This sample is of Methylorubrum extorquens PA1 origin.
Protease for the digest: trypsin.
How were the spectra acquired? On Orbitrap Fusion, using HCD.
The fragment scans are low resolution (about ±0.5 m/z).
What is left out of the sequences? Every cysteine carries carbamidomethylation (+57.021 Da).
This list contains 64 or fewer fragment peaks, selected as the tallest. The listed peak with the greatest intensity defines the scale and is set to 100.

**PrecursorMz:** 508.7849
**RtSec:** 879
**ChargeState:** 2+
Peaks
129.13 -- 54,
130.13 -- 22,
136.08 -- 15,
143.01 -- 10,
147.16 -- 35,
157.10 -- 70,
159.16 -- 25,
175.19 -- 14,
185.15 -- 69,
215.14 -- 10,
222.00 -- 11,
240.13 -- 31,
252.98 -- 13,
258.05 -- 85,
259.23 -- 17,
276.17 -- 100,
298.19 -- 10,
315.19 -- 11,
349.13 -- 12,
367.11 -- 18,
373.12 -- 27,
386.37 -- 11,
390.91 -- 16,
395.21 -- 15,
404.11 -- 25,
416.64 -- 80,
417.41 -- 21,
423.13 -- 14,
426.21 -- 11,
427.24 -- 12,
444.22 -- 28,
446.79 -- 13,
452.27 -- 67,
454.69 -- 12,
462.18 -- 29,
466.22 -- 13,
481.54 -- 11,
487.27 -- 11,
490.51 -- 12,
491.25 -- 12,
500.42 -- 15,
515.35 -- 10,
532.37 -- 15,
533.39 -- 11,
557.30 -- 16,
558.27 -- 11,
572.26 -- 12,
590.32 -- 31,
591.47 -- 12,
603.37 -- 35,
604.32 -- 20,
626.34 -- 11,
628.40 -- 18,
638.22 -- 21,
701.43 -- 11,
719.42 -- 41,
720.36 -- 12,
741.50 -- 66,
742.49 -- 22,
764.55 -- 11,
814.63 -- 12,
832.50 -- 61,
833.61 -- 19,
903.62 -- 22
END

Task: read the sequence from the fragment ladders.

The precursor at m/z 508.7849, charge 2+, has a neutral mass of 1015.555 Da.

The y series goes from the C-terminus, and its starting value is water plus a proton (19.018):
y1 147.16: +128.14 = K/Q
y2 276.17: +129.01 = E
y 462.18: +186.01 = possibly W, or A + D, or E + G, or S + V (order not shown)
y 590.32: +128.14 = K/Q
y 719.42: +129.10 = E
y 832.50: +113.08 = L/I
y 903.62: +71.12 = A
MH+ minus the last y ion: 112.94 = L/I

b series read N-terminus first; origin at a proton (1.007):
b2 185.15: +184.14 = possibly A + L/I, or P + S (order not shown)
b3 298.19: +113.04 = L/I
b4 427.24: +129.05 = E
b6 626.34: +199.10 = possibly A + K/Q (order not shown)
b7 741.50: +115.16 = D
From the last b ion up to MH+ less water: 257.05 = possibly A + W, or C(+57.02) + P, or E + K/Q, or R + T (order not shown)

Joining the ladders at b 626.34 and y 462.18: 70.95 = A

So the match is LALEKADEK, and its mass works out to 1015.555 Da. These steps cannot tell L from I or K from Q.

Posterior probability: 99%
Ions assigned:
276.17 → y(2)
416.64 → y(7)^2+
157.10 → a(2)
185.15 → b(2)
452.27 → y(8)^2+
741.50 → b(7)
832.50 → y(7)
129.13 → y(1)-H2O
719.42 → y(6)
147.16 → y(1)
590.32 → y(5)
462.18 → y(4)
444.22 → y(4)-H2O
742.49 → b(7) 13C
903.62 → y(8)
833.61 → y(7) 13C
591.47 → y(5) 13C
427.24 → b(4)
720.36 → y(6) 13C
626.34 → b(6)
701.43 → y(6)-H2O
298.19 → b(3)